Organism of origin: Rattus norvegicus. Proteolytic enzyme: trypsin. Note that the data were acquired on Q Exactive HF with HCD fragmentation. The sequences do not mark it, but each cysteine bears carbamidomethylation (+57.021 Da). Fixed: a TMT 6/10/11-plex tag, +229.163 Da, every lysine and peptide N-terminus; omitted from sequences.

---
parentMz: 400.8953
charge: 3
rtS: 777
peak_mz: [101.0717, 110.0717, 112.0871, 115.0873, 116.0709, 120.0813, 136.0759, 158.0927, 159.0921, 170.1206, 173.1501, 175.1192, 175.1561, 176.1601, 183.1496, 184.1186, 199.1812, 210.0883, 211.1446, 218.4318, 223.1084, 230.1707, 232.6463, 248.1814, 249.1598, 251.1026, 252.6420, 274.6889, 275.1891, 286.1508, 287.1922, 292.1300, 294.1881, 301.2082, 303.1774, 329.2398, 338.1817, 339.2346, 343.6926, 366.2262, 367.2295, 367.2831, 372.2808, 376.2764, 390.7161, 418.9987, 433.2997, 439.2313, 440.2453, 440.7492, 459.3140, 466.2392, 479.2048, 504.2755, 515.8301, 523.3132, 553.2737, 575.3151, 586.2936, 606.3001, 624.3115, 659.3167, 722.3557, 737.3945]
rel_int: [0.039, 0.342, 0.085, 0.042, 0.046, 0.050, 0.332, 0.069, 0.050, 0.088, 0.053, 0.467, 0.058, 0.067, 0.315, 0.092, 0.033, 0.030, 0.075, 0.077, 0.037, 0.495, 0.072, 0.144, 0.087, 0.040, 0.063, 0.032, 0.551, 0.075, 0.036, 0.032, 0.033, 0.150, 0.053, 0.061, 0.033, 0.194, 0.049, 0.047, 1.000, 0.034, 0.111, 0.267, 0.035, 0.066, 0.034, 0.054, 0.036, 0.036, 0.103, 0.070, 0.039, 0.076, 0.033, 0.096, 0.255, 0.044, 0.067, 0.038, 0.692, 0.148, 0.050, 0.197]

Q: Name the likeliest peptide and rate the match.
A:
1) HPLASYQR, probability 0.99

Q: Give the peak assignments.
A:
101.0717 → Q immonium
110.0717 → H immonium
112.0871 → R-17 immonium
136.0759 → Y immonium
158.0927 → y1-17
175.1192 → y1
183.1496 → internal PL-28
184.1186 → b1^2+
211.1446 → internal PL
223.1084 → internal SY-28
230.1707 → tag ion
232.6463 → b2^2+
251.1026 → internal SY
286.1508 → y2-17
292.1300 → internal YQ
303.1774 → y2
339.2346 → a1
367.2295 → b1
440.7492 → b6-18^2+
466.2392 → y3
553.2737 → y4
606.3001 → y5-18
624.3115 → y5
737.3945 → y6

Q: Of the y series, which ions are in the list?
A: y1, y2, y3, y4, y5 and y6.

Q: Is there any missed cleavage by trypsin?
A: None present.

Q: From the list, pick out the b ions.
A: b1 and b2.

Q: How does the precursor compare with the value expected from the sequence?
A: The calculated value is m/z 400.8944, and the resulting error is +2.2 ppm.